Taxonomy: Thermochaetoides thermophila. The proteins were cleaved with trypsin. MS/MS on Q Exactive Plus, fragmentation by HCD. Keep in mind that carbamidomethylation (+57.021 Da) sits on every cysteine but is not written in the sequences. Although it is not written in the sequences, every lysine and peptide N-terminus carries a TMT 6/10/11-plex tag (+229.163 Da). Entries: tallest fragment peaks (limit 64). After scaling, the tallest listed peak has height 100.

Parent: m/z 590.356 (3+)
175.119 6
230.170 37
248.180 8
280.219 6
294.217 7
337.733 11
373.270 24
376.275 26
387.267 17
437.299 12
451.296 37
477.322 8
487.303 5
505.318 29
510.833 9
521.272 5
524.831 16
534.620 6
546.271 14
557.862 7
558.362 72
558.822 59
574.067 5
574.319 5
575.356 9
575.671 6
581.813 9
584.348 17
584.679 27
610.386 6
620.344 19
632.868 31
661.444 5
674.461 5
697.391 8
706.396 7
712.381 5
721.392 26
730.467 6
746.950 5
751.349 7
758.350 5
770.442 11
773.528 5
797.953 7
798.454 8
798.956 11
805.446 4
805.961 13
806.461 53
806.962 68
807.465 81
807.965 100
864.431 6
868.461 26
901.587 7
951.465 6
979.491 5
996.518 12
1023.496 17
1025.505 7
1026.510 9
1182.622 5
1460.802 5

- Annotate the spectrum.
  451.296: b(4)++, 230.170: cleaved tag, 632.868: b(7)++, 505.318: y(2), 584.679: parent-NH3+++, 721.392: y(4), 868.461: y(5), 376.275: y(1), 620.344: y(3), 584.348: parent-H2O+++, 387.267: b(3)++, 524.831: b(5)++, 996.518: y(6), 337.733: b(2)++, 575.356: b(6)++, 697.391: b(8)++, 901.587: b(4), 294.217: b(1)++, 1182.622: y(8), 773.528: b(3), 979.491: y(6)-NH3, 674.461: b(2), 487.303: y(2)-H2O

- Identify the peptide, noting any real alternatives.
  KSVQFTDEK, probability 90%

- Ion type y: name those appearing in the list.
  y1, y2, y3, y4, y5, y6 and y8.

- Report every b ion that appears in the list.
  b1, b2, b3, b4, b5, b6, b7 and b8.

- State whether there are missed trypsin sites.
  Total missed: 1 (after K1).

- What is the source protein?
  Initiation factor 2 beta-like protein (CTHT_0051270, G0SDC3, Chaetomium thermophilum), residues 15 to 23.